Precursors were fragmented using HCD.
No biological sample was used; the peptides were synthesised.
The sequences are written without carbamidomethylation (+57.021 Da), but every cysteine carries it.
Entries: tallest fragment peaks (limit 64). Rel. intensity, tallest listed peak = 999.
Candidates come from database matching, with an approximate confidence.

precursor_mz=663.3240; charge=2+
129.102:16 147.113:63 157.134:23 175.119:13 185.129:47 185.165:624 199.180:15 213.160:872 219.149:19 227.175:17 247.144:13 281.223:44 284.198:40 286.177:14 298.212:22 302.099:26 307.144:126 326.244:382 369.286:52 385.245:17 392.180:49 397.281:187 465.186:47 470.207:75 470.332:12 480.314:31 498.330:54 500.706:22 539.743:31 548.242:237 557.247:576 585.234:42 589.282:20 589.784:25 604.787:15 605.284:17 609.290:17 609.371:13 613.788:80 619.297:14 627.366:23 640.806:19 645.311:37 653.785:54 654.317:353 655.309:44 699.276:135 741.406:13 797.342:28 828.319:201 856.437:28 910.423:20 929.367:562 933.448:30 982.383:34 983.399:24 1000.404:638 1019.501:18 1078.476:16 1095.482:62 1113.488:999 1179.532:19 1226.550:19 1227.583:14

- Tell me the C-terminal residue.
  Lysine, written K.

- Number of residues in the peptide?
  11 residues long.

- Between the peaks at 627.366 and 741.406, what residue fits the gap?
  Peak-to-peak difference 114.040; matches asparagine (N), residue mass 114.043.

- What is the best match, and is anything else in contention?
  VILATENDYCK (almost certain, 99%)

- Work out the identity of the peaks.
  y1-H2O 129.102, y1 147.113, LA-CO internal 157.134, LA internal 185.129, a2 185.165, IL-CO internal 199.180, b2 213.160, IL internal 227.175, LAT internal 286.177, ILA internal 298.212, y2 307.144, b3 326.244, a4 369.286, b4 397.281, y7²⁺ 465.186, y3 470.207, a5 470.332, b5-H2O 480.314, b5 498.330, y8²⁺ 500.706, y9-H2O²⁺ 548.242, y9²⁺ 557.247, y4 585.234, y10-H2O²⁺ 604.787, y10-H2O²⁺ isotope 605.284, y10²⁺ 613.788, b6 627.366, precursor-H2O²⁺ 654.317, y5 699.276, b7 741.406, y6 828.319, b8 856.437, y7 929.367, y8-H2O 982.383, y8 1000.404, b9 1019.501, y9-H2O 1095.482, y9 1113.488, b10 1179.532